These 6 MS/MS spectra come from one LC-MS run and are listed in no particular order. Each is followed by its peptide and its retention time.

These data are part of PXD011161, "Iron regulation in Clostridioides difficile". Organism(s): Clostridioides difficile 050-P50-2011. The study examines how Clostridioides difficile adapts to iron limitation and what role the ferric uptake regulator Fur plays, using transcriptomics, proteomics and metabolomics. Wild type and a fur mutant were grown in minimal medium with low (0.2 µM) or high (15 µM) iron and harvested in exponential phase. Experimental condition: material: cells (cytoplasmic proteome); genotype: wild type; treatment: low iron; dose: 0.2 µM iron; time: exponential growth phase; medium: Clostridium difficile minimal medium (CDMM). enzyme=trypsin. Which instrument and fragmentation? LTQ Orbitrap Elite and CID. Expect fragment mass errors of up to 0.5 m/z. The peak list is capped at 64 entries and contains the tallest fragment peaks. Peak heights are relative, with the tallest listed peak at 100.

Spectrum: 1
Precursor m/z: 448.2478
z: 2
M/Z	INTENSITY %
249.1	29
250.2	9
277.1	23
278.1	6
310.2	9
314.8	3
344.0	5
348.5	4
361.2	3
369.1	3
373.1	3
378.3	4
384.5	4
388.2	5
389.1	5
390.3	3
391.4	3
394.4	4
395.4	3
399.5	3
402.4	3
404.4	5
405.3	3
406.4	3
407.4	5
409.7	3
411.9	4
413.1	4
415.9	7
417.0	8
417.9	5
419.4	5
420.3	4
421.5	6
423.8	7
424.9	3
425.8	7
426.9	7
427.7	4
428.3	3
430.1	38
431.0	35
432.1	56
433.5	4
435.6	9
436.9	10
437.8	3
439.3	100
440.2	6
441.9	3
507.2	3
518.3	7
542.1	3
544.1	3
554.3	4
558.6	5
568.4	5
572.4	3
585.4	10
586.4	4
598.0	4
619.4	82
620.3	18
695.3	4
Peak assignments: 249.1: a2+; 277.1: b2+; 310.2: y5++; 378.3: b3+; 439.3: precursor-H2O++; 507.2: b4+; 518.3: y4+; 619.4: y5+
Possible peptides: {"YITEITR": "fairly high, 85%", "anything else": "very low, 15%"}
Recorded at 33.9 min

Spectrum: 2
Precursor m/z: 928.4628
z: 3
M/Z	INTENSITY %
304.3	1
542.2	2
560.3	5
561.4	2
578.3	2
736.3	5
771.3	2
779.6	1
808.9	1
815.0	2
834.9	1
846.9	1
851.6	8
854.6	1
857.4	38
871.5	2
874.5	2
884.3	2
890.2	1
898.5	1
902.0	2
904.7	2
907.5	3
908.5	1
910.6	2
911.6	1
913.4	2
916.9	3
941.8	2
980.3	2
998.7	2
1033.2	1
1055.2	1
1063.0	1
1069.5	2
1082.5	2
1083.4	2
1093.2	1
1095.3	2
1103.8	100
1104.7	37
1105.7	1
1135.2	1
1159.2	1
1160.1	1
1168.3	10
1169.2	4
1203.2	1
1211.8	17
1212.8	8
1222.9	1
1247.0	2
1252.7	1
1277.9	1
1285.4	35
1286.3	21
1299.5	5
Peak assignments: 560.3: b5-H2O+; 561.4: b5-H2O+ M+1; 736.3: y18+++; 851.6: y21-NH3+++ or y21-H2O+++; 857.4: y21+++; 871.5: y7+; 941.8: y15++; 1103.8: y18++; 1168.3: y19++; 1211.8: y20++; 1285.4: y21++
Possible peptides: {"TIFSEPNLDVVYYEEIPKLNDER": "high, 99%"}
Recorded at 75.6 min

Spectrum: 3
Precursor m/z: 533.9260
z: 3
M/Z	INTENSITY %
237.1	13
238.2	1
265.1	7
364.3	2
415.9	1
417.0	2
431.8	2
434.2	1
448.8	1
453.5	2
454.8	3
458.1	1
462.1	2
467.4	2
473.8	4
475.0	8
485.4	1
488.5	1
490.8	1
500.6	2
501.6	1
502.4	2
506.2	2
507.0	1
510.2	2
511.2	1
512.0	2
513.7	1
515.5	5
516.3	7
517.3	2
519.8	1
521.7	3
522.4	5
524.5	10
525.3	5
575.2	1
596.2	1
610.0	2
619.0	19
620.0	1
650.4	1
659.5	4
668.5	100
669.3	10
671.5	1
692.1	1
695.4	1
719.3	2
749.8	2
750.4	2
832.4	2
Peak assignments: 237.1: a2+; 265.1: b2+; 500.6: y13+++; 522.4: b5+; 619.0: y11++; 659.5: y12-H2O++; 668.5: y12++; 749.8: y13++
Possible peptides: {"TYVSAYHSTNLSEK": "high, 99%"}
Recorded at 33.2 min

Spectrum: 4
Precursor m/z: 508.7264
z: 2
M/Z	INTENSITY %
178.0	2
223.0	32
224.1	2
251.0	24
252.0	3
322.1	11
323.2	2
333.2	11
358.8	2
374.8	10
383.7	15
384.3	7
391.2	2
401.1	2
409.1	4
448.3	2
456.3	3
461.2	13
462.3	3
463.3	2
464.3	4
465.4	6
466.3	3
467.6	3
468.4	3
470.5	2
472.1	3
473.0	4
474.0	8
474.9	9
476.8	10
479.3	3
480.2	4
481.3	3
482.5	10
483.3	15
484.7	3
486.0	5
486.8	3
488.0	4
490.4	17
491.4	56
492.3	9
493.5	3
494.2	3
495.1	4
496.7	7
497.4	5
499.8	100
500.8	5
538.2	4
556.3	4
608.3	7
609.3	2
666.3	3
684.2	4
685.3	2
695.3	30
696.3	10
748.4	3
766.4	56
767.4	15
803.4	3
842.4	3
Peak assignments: 223.0: a2+; 251.0: b2+; 322.1: b3+; 333.2: y3+; 374.8: y8-H2O++; 383.7: y8++; 391.2: b4-H2O+; 409.1: b4+; 461.2: y5+; 462.3: y5+ M+1; 499.8: precursor-H2O++; 538.2: b5-H2O+; 556.3: b5+; 608.3: y6+; 609.3: y6+ M+1; 666.3: b7-H2O+; 684.2: b7+; 685.3: b7+ M+1; 695.3: y7+; 696.3: y7+ M+1; 748.4: y8-H2O+; 766.4: y8+; 767.4: y8+ M+1; 842.4: b9+
Possible peptides: {"SYASM[+15.9949]GAGTR": "high, 99%"}
Recorded at 15.0 min

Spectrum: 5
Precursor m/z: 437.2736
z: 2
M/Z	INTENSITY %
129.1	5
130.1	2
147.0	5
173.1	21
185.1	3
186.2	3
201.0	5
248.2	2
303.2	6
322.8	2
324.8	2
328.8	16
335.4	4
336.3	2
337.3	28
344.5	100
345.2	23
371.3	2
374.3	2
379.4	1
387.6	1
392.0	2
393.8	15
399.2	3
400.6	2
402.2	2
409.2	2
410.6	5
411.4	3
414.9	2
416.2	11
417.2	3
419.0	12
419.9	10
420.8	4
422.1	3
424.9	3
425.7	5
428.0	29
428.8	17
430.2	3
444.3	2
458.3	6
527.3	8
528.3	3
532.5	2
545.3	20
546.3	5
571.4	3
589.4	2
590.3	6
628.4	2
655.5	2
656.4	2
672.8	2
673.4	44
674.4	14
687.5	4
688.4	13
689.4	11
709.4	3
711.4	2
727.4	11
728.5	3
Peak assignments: 129.1: y1-H2O+; 147.0: y1+; 173.1: a2+; 201.0: b2+; 303.2: y3+; 337.3: y6++; 393.8: y7++; 399.2: y4-NH3+; 416.2: y4+; 417.2: y4+ M+1; 430.2: a4+; 458.3: b4+; 527.3: y5-H2O+; 545.3: y5+; 546.3: y5+ M+1; 571.4: b5+; 628.4: b6+; 673.4: y6+; 674.4: y6+ M+1; 709.4: b7-H2O+; 727.4: b7+; 728.5: b7+ M+1
Possible peptides: {"SLKEIGVK": "high, 99%"}
Recorded at 24.5 min

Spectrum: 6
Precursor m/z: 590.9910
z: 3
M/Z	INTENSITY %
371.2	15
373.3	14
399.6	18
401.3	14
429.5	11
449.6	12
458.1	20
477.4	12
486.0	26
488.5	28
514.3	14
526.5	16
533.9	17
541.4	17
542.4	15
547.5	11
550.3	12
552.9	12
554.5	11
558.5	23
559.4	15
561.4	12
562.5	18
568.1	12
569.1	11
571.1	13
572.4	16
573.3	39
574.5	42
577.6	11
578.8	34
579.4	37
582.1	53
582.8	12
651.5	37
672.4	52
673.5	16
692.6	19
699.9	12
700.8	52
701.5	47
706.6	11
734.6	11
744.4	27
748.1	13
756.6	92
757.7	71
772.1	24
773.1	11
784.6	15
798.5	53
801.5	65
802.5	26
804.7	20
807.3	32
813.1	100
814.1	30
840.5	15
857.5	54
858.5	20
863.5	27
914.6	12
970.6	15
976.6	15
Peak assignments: 371.2: b4+; 373.3: y3+; 429.5: b9++; 458.1: y8++; 486.0: b10++; 514.3: y9++ or a6+; 541.4: y5-NH3+ or b11-H2O++; 550.3: b11++; 558.5: y5+; 672.4: y6+; 673.5: y6+ M+1; 699.9: b14++; 700.8: y13++; 744.4: b8+; 756.6: b15++; 801.5: y7+; 802.5: y7+ M+1; 807.3: y15++; 813.1: b16++; 857.5: b9+; 858.5: b9+ M+1; 914.6: y8+; 970.6: b10+
Possible peptides: {"ASVLGNSDIIENGQLIK": "high, 99%"}
Recorded at 60.7 min